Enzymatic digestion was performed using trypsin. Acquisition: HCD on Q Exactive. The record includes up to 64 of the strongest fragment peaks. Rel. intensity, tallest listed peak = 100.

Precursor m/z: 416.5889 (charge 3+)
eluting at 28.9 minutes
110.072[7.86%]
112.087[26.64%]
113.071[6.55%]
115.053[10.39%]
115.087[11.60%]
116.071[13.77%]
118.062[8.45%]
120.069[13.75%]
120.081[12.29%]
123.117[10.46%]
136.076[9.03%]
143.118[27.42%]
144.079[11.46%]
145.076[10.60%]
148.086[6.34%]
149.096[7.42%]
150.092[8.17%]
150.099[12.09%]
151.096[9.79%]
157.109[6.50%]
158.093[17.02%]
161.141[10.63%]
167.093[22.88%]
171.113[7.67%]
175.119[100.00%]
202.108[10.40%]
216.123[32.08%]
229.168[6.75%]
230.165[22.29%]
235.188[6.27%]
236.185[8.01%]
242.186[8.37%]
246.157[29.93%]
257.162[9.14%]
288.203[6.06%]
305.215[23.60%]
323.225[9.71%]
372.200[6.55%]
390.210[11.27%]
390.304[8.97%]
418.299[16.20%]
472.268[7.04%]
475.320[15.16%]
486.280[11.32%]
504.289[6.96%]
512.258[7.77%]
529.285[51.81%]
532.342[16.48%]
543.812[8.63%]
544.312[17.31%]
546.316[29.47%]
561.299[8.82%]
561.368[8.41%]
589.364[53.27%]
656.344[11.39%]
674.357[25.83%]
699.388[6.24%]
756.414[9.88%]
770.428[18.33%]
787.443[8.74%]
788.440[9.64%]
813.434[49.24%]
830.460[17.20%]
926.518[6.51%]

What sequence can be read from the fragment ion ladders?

The precursor appears at m/z 416.5889 with charge 3+; its neutral mass is 1246.745 Da.

The y ladder begins at 19.018 (water plus a proton) and is read from the C-terminus:
y1 175.119: +156.101 = R
y? 546.316: +371.197 = an unassigned stretch
y? 830.460: +284.144 = a gap that may be F + H, or Q + R (this step gives no order)
Final y -> MH+: 417.29 = L/I with the terminal +304.21

The b series goes from the N-terminus, and its starting value is a proton (1.007):
b1 418.299: +417.292 = L/I with the terminal +304.21
b2 475.320: +57.021 = G
b3 532.342: +57.022 = G
b4 589.364: +57.022 = G

b 589.364 plus y 546.316 differs from the neutral mass plus two protons by 113.08 = L/I

Result: [TMTpro]-LGGGL[371.197]R, incomplete where a mass is shown. L = Leu or Ile.

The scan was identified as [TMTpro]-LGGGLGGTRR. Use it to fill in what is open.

The gap of 371.197 is GGTR, calculated 371.192.
Total: 1246.743 Da calculated, 1246.745 Da from the precursor.

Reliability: high
Annotation:
mz,ion
112.087,imm(R-NH3)
157.109,y1-H2O
158.093,y1-NH3
175.119,y1
305.215,intact tag
372.200,int(GGTR)
390.304,a1
418.299,b1
472.268,y4-NH3
475.320,b2
529.285,y5-NH3
532.342,b3
546.316,y5
561.368,a4
589.364,b4
699.388,y7-NH3
756.414,y8-NH3
813.434,y9-NH3
830.460,y9